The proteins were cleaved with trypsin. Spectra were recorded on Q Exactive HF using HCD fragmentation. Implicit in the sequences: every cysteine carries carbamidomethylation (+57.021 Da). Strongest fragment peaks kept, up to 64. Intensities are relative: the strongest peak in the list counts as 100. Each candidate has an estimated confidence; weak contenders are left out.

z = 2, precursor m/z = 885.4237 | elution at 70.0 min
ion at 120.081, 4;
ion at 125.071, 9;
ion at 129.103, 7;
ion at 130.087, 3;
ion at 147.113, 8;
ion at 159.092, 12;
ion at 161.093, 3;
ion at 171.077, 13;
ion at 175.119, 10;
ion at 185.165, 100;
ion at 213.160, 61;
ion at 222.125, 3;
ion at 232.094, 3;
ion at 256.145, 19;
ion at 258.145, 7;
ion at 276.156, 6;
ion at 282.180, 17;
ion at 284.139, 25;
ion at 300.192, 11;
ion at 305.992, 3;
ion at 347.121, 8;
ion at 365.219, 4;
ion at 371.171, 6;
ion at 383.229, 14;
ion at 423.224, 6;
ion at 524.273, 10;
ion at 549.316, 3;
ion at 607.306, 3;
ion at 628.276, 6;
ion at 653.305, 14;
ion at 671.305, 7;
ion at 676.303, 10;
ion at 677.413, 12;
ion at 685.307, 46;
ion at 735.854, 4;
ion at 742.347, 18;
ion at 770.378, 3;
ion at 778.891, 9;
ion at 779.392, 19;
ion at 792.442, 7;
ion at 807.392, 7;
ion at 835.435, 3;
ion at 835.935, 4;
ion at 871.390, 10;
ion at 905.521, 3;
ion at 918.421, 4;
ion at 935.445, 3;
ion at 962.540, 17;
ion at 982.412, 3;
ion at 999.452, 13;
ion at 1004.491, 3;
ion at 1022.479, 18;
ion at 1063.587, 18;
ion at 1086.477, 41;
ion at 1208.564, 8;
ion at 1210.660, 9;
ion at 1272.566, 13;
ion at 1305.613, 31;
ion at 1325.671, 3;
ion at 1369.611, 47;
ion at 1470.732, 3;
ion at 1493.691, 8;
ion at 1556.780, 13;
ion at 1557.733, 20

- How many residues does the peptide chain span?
  15 residues.

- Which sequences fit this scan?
  LVSTPWSQEAM[Oxidation]TFEK [confident]

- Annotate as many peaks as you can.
  a2	185.165
b2	213.160
y11	1369.611
y11++	685.307
y9	1086.477
y11-CH4SO	1305.613
PW internal	284.139
PW-CO internal	256.145
y9-CH4SO	1022.479
y6	742.347
b3-H2O	282.180
y11-CH4SO++	653.305
b4-H2O	383.229
y8	999.452
y10	1272.566
immonium W	159.092
b3	300.192
y11-H2O++	676.303
y7	871.390
y4	524.273
y1	147.113
y13-CH4SO	1493.691
y10-CH4SO	1208.564
y5	671.305
y1-H2O	129.103
y2-H2O	258.145
y7-CH4SO	807.392
y10-NH3++	628.276
y3	423.224
PWS internal	371.171
y2	276.156
immonium F	120.081
y8-CH4SO	935.445
y8-NH3	982.412
y5-CH4SO	607.306
y1-NH3	130.087

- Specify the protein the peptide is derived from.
  Stage IV sporulation protein A (spoIVA, Q182W3), residues 116 to 130.

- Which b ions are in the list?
  b2 and b3.

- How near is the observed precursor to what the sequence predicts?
  Using the theoretical m/z of 885.4244, one obtains an error of -0.8 ppm.